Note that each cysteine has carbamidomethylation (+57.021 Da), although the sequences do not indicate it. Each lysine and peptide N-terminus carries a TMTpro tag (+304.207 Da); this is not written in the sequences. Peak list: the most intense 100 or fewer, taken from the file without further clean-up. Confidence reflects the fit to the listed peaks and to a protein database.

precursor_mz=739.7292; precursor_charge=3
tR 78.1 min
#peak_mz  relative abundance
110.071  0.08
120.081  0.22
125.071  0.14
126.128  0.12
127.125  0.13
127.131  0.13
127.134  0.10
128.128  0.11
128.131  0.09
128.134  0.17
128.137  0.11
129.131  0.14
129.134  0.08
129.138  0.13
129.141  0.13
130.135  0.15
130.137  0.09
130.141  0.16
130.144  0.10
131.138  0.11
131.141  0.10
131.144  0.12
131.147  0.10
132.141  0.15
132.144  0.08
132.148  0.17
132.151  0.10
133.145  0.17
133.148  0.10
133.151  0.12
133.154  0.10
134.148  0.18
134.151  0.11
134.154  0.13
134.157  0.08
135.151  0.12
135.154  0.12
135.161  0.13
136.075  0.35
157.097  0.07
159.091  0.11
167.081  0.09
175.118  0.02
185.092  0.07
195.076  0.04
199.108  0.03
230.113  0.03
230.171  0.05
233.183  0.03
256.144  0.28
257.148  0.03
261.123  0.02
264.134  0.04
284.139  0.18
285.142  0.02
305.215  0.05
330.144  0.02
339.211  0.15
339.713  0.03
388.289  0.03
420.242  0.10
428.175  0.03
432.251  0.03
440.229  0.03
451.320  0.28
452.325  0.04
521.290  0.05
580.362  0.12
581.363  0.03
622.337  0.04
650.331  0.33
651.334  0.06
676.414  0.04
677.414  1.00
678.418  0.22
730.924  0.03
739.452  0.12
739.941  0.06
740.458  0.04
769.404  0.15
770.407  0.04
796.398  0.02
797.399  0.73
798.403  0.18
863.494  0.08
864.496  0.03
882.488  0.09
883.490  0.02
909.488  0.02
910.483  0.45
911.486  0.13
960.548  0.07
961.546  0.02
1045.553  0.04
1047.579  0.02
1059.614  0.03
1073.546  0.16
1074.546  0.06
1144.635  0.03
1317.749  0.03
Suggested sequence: DTEFIYPSPWPEK
Conf.: very strong
Mods: only the fixed ones; Chemical formula: C93[13C]14H155N17[15N]4O29; Theoretical neutral mass: 2216.1651 Da; Explained intensity: 92%; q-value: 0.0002; Protein match: 5'-3' exoribonuclease 1 (XRN1, Q8IZH2); Position in protein: 606-618; Species: Homo sapiens; Order taken from the database: none
Fragment ions: 451.320 y1, 580.362 y2, 677.414 y3, 339.211 y3++, 863.494 y4, 432.251 y4++, 960.548 y5, 1047.579 y6, 1144.635 y7, 420.242 b1, 521.290 b2, 650.331 b3, 797.399 b4, 910.483 b5, 1073.546 b6, 622.337 a3, 769.404 a4, 882.488 a5, 1045.553 a6, 157.097 internal PS-CO, 167.081 internal PS-H2O, 185.092 internal PS, 256.144 internal PW-CO, 261.123 internal YP, 284.139 internal PW, 120.081 imm F, 136.075 imm Y, 159.091 imm W, 305.215 cleaved tag, 126.128 tag reporter, 127.125 tag reporter, 127.131 tag reporter, 127.134 tag reporter, 128.128 tag reporter, 128.131 tag reporter, 128.134 tag reporter, 128.137 tag reporter, 129.131 tag reporter, 129.134 tag reporter, 129.138 tag reporter, 129.141 tag reporter, 130.135 tag reporter, 130.137 tag reporter, 130.141 tag reporter, 130.144 tag reporter, 131.138 tag reporter, 131.141 tag reporter, 131.144 tag reporter, 131.147 tag reporter, 132.141 tag reporter, 132.144 tag reporter, 132.148 tag reporter, 132.151 tag reporter, 133.145 tag reporter, 133.148 tag reporter, 133.151 tag reporter, 133.154 tag reporter, 134.148 tag reporter, 134.151 tag reporter, 134.154 tag reporter, 134.157 tag reporter, 135.151 tag reporter, 135.154 tag reporter, 135.161 tag reporter, 257.148 internal PW-CO 13C, 285.142 internal PW 13C, 339.713 y3++ 13C, 452.325 y1 13C, 581.363 y2 13C, 651.334 b3 13C, 678.418 y3 13C, 770.407 a4 13C, 798.403 b4 13C, 864.496 y4 13C, 883.490 a5 13C, 911.486 b5 13C, 961.546 y5 13C, 1074.546 b6 13C

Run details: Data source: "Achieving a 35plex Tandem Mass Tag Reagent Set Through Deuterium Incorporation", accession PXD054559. Sample organism: Homo sapiens. Conditions of this sample: material: cells. Peptides were produced with trypsin as the protease. Fragmentation method: HCD.